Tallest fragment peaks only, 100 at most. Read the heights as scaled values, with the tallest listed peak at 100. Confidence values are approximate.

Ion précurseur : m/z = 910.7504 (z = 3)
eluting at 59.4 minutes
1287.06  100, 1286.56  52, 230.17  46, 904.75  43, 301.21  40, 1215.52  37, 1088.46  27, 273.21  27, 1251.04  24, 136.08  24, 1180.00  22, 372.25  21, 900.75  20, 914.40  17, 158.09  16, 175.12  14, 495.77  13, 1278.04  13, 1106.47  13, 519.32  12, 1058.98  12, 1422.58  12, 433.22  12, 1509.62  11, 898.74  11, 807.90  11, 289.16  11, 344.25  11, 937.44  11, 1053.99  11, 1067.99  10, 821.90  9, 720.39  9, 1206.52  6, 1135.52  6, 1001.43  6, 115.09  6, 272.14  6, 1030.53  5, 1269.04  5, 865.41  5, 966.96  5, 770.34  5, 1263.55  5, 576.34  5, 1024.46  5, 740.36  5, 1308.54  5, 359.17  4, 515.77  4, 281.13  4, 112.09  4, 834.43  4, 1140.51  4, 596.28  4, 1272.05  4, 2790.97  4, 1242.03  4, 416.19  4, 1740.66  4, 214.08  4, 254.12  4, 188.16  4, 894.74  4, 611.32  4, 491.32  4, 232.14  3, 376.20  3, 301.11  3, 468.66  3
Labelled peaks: 175.12 y1+ +R, 232.14 y2+ +G, 289.16 y3+ +G, 376.20 y4+ +S, 433.22 y5+ +G, 596.28 y6+ +Y, 770.34 y8+ +SS, 914.40 y10+ +GS, 1001.43 y11+ +S, 1088.46 y12+ +S, 1308.54 y14+ +GY, 1422.58 y16+ +GG, 1509.62 y17+ +S, 1106.47 y26++, 1180.00 y27++ +F, 1215.52 y28++ +A, 301.21 b1+ +(tmt)-A, 372.25 b2+ +A, 519.32 b3+ +F, 576.34 b4+ +G, 720.39 b6+ +GS, 834.43 b8+ +GG, 495.77 b9++ +R, 611.32 b12++ +GSS, 740.36 b16++, 821.90 b17++ +Y, 865.41 b18++ +S, 937.44 b20++ +SG, 1024.46 b22++ +SS, 1067.99 b23++ +S, 158.09 y1-NH3+, 272.14 y3-NH3+, 359.17 y4-NH3+, 416.19 y5-NH3+, 1206.52 y28-H2O++, 1030.53 b10-NH3+, 515.77 b10-NH3++, 1058.98 b23-H2O++, 1140.51 b24-H2O++, 273.21 a1+, 344.25 a2+, 491.32 a3+, 904.75 p-H2O+++, 112.09 imm R-NH3, 136.08 imm Y, 230.17 cleaved tag
ID: (tmt)-AAFGGSGGRGSSSGGGYSSGSSSYGSGGR
Match confidence: 0.99
Next best: -
Elemental formula: C107[13C]4H169N36[15N]O44; Calculated monoisotopic mass: 2729.2229 Da; Explained intensity: 65%; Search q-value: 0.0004; Protein's organism: Homo sapiens; Order taken from the database: G5-S6, G10-S12

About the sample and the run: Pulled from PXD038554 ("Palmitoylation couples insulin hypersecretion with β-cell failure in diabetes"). The biological source of the sample is Mus musculus. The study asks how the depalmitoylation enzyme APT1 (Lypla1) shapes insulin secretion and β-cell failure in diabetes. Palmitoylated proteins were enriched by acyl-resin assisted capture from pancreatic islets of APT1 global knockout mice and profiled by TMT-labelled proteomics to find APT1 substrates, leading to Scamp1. Sample conditions: material: pancreatic islets; extract: acyl-RAC palmitoylated protein enrichment. Peptides were produced with trypsin as the protease. MS used: Q Exactive HF.